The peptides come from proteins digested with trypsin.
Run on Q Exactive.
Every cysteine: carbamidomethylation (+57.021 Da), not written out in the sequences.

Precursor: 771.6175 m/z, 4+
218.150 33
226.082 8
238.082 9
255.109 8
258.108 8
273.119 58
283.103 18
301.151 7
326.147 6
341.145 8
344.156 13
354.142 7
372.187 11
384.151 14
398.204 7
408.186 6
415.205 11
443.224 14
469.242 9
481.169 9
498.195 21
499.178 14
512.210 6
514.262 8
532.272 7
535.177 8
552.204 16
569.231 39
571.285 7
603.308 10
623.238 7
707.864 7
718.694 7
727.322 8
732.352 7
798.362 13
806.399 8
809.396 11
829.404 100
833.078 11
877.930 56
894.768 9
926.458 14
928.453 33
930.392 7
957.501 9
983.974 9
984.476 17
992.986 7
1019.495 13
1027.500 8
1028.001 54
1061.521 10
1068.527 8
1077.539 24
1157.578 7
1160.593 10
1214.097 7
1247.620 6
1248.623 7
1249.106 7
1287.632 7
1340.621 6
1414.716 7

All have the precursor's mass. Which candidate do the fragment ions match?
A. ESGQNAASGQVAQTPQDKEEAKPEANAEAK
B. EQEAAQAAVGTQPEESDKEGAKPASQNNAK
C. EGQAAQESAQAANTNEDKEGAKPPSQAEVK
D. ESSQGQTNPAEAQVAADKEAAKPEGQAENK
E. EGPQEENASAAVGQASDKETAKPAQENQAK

Option A: ESGQNAASGQVAQTPQDKEEAKPEANAEAK.

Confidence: 99%
Marked peaks: y8 (829.404), internal-SGQ (273.119), y16++ (877.930), y19++ (1028.001), b6-H2O (569.231), y17++ (928.453), y2 (218.150), y20++ (1077.539), b5-H2O (498.195), y18-NH3++ M+1 (984.476), b4-H2O (384.151), b5-NH3 (499.178), internal-NAAS (344.156), y19-NH3++ (1019.495), y8++ (415.205), y24+++ (833.078), y23+++ (809.396), internal-QDK (372.187), y6 (603.308), y18-NH3++ (983.974), y26+++ (894.768), y9 (957.501), internal-PQDK (469.242), y5-H2O (514.262), internal-PQD (341.145), y20-H2O++ (1068.527), internal-SGQ-H2O (255.109), internal-PQDKEE (727.322), y11 (1157.578), y24++ (1249.106), y13 (1414.716), y7 (732.352), b10 (930.392), y5 (532.272), internal-AQTP (398.204), y20+++ (718.694), internal-AQT (301.151), y13++ (707.864)